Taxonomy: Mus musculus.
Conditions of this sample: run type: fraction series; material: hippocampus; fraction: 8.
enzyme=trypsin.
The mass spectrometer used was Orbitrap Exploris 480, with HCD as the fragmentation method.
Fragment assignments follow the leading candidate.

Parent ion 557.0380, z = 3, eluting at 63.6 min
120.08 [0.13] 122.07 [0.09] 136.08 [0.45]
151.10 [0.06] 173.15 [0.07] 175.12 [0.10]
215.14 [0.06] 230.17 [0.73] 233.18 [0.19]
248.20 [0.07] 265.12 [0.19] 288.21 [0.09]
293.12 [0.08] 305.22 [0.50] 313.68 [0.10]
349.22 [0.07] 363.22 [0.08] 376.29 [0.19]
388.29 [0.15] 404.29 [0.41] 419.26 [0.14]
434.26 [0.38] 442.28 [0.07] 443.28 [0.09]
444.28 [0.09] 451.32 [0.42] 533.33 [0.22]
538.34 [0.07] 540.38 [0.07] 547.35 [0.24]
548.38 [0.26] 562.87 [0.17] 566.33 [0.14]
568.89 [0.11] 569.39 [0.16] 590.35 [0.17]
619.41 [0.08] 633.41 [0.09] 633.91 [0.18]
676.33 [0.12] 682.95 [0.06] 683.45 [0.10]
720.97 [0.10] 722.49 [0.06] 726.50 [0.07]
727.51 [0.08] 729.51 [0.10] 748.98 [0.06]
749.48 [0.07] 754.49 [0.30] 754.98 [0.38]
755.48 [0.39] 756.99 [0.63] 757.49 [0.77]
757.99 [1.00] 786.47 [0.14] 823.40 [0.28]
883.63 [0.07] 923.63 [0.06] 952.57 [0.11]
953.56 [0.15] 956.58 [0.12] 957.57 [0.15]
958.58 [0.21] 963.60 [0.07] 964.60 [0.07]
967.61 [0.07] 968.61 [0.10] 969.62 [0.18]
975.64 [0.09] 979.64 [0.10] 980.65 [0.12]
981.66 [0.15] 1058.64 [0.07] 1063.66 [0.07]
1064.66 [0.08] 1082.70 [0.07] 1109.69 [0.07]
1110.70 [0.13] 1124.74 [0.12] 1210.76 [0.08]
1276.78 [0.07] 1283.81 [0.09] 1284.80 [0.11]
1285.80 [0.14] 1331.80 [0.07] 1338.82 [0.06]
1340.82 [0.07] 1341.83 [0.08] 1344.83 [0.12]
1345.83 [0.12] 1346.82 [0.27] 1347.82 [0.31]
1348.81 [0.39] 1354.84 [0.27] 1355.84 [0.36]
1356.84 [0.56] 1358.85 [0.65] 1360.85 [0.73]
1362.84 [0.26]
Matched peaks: 305.22 [cleaved tag], 376.29 [a1], 404.29 [b1], 451.32 [y1], 533.33 [b2], 540.38 [y4²⁺], 568.89 [y5²⁺], 590.35 [b3], 633.41 [y6²⁺], 786.47 [b5], 883.63 [y2]
Plausible peptides:
#1 (tmtpro)-VEGPVK(tmtpro)K(tmtpro): 90%
Mods: a TMTpro tag on the N-terminus, a TMTpro tag on K6 and a TMTpro tag on K7; Chemical formula: C58[13C]21H136N12[15N]6O19; Monoisotopic mass: 1668.0756 Da; Bonds covered: 5 of 6; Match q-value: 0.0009; Source protein: Pyridoxine-5'-phosphate oxidase (Pnpo, Q91XF0); Organism: Mus musculus; Order not fixed by the main ion series: P4-V5